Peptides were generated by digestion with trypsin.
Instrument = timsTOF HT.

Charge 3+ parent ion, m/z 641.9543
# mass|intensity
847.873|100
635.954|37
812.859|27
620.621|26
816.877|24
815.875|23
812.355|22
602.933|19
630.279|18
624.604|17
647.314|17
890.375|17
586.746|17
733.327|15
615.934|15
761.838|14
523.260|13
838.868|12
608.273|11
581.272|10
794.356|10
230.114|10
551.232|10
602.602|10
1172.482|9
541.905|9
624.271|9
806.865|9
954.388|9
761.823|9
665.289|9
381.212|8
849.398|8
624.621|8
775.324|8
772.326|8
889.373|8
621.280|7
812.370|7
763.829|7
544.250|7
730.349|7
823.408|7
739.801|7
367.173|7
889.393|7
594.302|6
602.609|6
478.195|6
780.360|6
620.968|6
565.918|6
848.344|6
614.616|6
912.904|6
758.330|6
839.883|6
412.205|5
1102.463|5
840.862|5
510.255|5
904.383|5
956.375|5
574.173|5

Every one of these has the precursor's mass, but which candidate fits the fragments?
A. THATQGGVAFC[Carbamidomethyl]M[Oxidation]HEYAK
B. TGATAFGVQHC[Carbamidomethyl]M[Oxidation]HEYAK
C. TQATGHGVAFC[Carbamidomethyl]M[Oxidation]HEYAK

C fits best. Looking at matched b and y ions, we get 12 for A, 10 for B and 17 for C.

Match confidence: 0.99
Annotated peaks:
- 230.11: b2
- 367.17: internal-ATGH
- 381.21: y3
- 412.21: b9²⁺
- 510.26: y4
- 541.91: y14³⁺
- 551.23: y8²⁺
- 574.17: internal-C[Carbamidomethyl]M[Oxidation]HE
- 586.75: y9²⁺
- 608.27: y16³⁺
- 620.62: prec-CH4SO³⁺
- 630.28: y5-NH3
- 635.95: prec-H2O³⁺
- 647.31: y5
- 730.35: y6-CH4SO
- 733.33: y12²⁺
- 761.84: y13²⁺
- 772.33: b14²⁺
- 780.36: y14-CH4SO²⁺
- 794.36: y6
- 812.36: y14²⁺
- 812.86: y14²⁺+i
- 815.88: y15-CH4SO²⁺
- 823.41: b9
- 838.87: y15-H2O²⁺
- 847.87: y15²⁺
- 889.37: b16²⁺
- 954.39: y7
- 1172.48: y9